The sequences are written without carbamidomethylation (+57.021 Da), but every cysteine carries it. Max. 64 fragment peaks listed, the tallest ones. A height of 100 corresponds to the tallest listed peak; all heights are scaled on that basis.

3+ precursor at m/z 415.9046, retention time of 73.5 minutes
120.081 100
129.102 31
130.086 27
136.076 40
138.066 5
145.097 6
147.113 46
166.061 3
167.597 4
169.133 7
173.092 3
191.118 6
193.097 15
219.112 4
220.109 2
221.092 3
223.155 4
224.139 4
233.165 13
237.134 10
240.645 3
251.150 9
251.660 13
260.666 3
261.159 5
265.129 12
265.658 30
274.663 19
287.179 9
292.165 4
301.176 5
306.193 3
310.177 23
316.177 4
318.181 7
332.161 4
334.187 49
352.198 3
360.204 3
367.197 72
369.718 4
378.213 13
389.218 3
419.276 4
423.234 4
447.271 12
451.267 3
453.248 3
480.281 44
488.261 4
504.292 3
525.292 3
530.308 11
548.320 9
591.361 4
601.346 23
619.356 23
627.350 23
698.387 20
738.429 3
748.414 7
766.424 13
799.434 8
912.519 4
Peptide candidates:
#1 PVHLTAFIGYK (good, 85%)
#2 PVHLTAFLGYK (speculative, 15%)
I/L variants: identical fragment masses.
Elemental formula: C61H92N14O14
Theoretical neutral mass: 1244.6917 Da
Error: +0.2 ppm
Protein match: 60S ribosomal protein L3 (LOC113506956, A0A7E5WYP5)
Taxon: Trichoplusia ni
Residues whose order the peaks leave open: P1-V2
Peak annotations (top candidate): 120.081 F immonium; 367.197 y3; 334.187 b3; 147.113 y1; 480.281 y4; 136.076 Y immonium; 129.102 y1-H2O; 265.658 b5-H2O^2+; 130.086 y1-NH3; 627.350 y5; 310.177 y2; 601.346 b6-H2O; 619.356 b6; 698.387 y6; 274.663 b5^2+; 193.097 int(GY-CO); 766.424 b7; 233.165 int(FI-CO); 447.271 b4; 530.308 b5-H2O; 237.134 int(VH); 548.320 b5; 251.150 int(HL); 799.434 y7; 748.414 b7-H2O; 318.181 int(FIG); 169.133 a2; 191.118 int(AF-CO); 145.097 int(TA-CO); 301.176 b6-H2O^2+; 261.159 int(FI); 419.276 a4; 219.112 int(AF); 912.519 y8; 167.597 b3^2+; 316.177 b3-H2O; 591.361 a6; 292.165 y2-H2O; 423.234 int(HLTA); 223.155 int(HL-CO); 224.139 b4^2+; 352.198 int(HLT); 738.429 a7; 389.218 int(AFIG); 525.292 y9^2+; 173.092 int(TA); 451.267 int(VHLT); 240.645 y4^2+; 221.092 int(GY); 306.193 a3

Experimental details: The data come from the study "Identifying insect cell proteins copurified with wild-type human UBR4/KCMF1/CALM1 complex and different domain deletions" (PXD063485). The sample derives from Trichoplusia ni. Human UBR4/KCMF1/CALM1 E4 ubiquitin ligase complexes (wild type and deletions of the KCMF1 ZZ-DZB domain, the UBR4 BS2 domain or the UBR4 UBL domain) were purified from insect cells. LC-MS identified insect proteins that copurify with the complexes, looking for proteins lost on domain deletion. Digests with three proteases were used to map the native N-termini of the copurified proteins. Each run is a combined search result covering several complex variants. Sample conditions: strain: High Five cells; material: purified recombinant human UBR4/KCMF1/CALM1 complex with copurified insect proteins; extract: HisTrap affinity and size-exclusion purification. Proteins were subjected to digestion with trypsin. The instrument was Orbitrap Exploris 480, and the fragmentation method was HCD.